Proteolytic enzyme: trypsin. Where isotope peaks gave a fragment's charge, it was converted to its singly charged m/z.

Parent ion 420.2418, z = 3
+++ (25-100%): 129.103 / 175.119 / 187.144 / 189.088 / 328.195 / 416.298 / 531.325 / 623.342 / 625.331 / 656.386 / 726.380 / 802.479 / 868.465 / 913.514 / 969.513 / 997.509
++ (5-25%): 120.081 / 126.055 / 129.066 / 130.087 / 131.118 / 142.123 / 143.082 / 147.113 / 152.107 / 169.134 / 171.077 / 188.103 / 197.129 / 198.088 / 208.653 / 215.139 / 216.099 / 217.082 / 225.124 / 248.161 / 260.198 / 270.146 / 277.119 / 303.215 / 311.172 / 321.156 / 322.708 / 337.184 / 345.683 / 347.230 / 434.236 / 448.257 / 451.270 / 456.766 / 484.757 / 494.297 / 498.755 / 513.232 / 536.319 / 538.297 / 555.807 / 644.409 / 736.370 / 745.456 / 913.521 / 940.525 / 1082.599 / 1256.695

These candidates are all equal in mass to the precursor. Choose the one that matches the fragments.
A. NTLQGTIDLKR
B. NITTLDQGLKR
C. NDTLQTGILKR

Answer: A

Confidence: 0.99
Matched peaks: 175.12 y1, 188.10 a2, 198.09 b2-H2O, 208.65 y3²⁺, 216.10 b2, 303.22 y2, 311.17 b3-H2O, 322.71 y5²⁺, 416.30 y3, 456.77 y8-H2O²⁺, 531.33 y4, 644.41 y5, 745.46 y6, 802.48 y7, 913.51 y8-NH3